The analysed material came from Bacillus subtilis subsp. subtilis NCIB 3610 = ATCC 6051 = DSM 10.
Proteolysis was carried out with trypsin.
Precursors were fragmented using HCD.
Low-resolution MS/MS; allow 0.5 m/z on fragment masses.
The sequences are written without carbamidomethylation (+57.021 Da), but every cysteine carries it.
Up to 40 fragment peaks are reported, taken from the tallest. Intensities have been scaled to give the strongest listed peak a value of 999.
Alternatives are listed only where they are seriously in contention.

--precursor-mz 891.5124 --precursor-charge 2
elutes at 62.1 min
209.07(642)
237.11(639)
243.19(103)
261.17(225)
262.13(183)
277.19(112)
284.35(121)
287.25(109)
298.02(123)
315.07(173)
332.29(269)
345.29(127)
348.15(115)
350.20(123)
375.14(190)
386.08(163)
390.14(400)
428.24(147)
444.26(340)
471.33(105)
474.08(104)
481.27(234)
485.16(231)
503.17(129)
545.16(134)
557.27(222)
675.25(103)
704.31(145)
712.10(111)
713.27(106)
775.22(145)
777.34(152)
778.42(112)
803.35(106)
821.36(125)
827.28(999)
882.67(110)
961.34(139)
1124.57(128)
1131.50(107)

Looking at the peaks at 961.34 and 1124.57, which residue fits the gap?
The difference is 163.23, which corresponds to tyrosine (Y), residue mass 163.06.

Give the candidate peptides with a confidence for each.
HVLNEALLAYLAVLDK (near certain)

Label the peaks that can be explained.
- a2, 209.07
- b2, 237.11
- b3, 350.20
- y3, 375.14
- y4, 474.08
- b9^2+, 481.27
- y9^2+, 503.17
- y5, 545.16
- b13^2+, 704.31
- b7, 777.34
- y7-H2O, 803.35
- y7, 821.36
- prec-H2O^2+, 882.67
- b9, 961.34
- b10, 1124.57

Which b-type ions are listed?
b2, b3, b7, b9, b10 and b13.

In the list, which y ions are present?
y3, y4, y5, y7 and y9.